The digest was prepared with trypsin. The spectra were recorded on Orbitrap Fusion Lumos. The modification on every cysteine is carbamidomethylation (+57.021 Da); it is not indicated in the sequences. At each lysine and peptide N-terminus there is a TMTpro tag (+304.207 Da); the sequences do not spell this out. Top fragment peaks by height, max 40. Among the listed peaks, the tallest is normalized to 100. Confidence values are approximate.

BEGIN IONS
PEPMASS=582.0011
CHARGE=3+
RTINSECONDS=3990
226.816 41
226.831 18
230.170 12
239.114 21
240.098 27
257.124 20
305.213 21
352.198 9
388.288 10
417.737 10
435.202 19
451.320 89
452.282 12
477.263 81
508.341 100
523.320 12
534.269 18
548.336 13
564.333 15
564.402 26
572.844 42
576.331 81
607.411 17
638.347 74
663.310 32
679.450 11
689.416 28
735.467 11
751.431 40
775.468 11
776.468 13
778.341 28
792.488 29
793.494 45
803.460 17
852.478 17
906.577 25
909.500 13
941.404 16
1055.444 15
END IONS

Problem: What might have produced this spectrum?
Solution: FADLTGNNVGK (0.99)

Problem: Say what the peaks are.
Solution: 305.213 intact tag, 451.320 y1, 452.282 b1, 508.341 y2, 523.320 b2, 576.331 prec-NH3+++, 607.411 y3, 638.347 b3, 751.431 b4, 852.478 b5, 909.500 b6
Probable co-eluting peptide: GDVLNYDEVMER, 3+, precursor 581.96. Ions: 435.202 y3, 477.263 b2, 534.269 y4, 663.310 y5, 689.416 b4, 778.341 y6, 803.460 b5, 941.404 y7, 1055.444 y8